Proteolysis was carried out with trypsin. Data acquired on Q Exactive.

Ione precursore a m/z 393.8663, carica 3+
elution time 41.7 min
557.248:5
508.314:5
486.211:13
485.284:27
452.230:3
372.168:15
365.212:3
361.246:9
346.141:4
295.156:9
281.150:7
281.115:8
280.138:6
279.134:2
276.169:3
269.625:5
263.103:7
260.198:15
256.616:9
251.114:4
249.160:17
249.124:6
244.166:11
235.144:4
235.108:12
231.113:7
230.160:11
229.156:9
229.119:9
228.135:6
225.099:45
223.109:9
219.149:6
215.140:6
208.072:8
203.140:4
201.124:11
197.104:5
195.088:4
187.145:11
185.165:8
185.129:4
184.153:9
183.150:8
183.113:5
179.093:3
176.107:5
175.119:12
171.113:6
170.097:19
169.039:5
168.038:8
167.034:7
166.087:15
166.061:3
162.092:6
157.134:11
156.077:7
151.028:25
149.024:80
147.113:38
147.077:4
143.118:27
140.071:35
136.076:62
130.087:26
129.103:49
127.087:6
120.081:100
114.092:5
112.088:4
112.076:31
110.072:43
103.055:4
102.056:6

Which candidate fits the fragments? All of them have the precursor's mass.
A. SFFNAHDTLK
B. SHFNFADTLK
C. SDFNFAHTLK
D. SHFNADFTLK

Answer: D
Matched b and y ions stand at 4 for A, 6 for B, 3 for C and 8 for D.

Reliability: near certain
Annotation: 110.072 is imm H | 120.081 is imm F | 129.103 is y1-H2O | 130.087 is y1-NH3 | 147.113 is y1 | 197.104 is a2 | 225.099 is b2 | 260.198 is y2 | 361.246 is y3 | 372.168 is b3 | 486.211 is b4 | 508.314 is y4 | 557.248 is b5